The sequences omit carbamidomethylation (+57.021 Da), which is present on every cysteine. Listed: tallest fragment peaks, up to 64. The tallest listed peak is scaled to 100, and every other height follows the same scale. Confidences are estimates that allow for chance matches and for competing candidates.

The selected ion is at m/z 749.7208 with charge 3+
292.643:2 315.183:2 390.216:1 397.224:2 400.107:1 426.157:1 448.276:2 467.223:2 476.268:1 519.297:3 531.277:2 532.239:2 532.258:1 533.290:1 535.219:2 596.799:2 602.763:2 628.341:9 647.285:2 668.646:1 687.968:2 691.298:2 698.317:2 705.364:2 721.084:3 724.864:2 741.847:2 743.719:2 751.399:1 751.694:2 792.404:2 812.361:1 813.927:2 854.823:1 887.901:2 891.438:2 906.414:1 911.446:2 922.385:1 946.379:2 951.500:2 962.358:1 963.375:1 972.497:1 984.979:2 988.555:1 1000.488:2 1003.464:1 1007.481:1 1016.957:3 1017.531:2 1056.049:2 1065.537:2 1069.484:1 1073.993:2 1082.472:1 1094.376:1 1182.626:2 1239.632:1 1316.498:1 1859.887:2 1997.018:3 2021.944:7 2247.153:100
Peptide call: HLELEWTVGPIPVRDDWGK
Reliability: very likely
PTMs: none; Formula: C104H155N27O29; Monoisotopic mass: 2246.1484 Da; Mass error: -3.5 ppm; Matched intensity: 52%; Backbone bonds with an ion: 5 of 18; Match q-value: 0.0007; From protein: Lysosomal alpha-mannosidase (Man2b1, O09159); Protein's organism: Mus musculus; Order not shown by the fragments: H1-L2, E3-V8, P10-I11, P12-D16, W17-K19
Marked peaks: 2247.153 (p), 1997.018 (y17), 743.719 (p-H2O 3+), 891.438 (b7-H2O), 1182.626 (y10), 1065.537 (b9), 390.216 (y3), 972.497 (y8), 1239.632 (y11)

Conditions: The sample under study is from Mus musculus. Recorded for this sample: material: sperm from caudal epididymis; time: 8 weeks old; multiplexed genotypes: Tmem232 knockout and wild type. Cleaved with trypsin. Note that the instrument was timsTOF Pro. Peaks come from MaxQuant's processed lists, in which most multiply charged fragments are given as 1+.